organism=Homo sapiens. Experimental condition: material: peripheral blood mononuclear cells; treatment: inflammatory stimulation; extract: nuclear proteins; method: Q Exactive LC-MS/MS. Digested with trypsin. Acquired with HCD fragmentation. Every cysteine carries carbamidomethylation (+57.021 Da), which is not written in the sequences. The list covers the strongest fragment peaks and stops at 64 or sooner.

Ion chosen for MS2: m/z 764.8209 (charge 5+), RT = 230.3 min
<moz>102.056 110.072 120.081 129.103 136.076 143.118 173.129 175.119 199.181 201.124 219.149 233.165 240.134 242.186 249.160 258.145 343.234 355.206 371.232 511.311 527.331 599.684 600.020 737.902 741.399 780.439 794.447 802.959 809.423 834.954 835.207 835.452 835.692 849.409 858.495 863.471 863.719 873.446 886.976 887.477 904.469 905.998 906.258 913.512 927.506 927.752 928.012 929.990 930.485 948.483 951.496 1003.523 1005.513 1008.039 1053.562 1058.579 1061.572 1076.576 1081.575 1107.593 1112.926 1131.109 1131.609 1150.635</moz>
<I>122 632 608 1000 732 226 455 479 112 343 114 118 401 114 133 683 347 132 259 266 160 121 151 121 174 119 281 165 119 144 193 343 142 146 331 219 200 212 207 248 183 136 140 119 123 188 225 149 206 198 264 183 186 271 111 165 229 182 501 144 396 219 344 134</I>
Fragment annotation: y1 (175.119), y4 (511.311), y6 (741.399), y7 (904.469), y8 (1005.513), y15^2+ (886.976), y16^2+ (951.496), y17^2+ (1008.039), y18^2+ (1081.575), y27^3+ (1058.579), y28^3+ (1112.926), y29^3+ (1150.635), b2 (201.124), b3 (258.145), b4 (371.232), b14^2+ (780.439), b3-18 (240.134), a2 (173.129), a4 (343.234), int(LK) (242.186), imm E (102.056), imm H (110.072), imm F (120.081), imm Y (136.076), y15^2+ M+1 (887.477)
First choice: ISGLIYEETRGVLKVFLENVIRDAVTYTEHAKR - 0.99
Modified residues: none
Elemental formula: C172H279N47O51
Theoretical neutral mass: 3819.0683 Da
Cleavages seen: 15 of 32
Species: Homo sapiens
Observed mass: 3819.068 Da
Residues the ladder does not order: I1-S2, E7-K14, N19-V25, T28-E29, H30-K32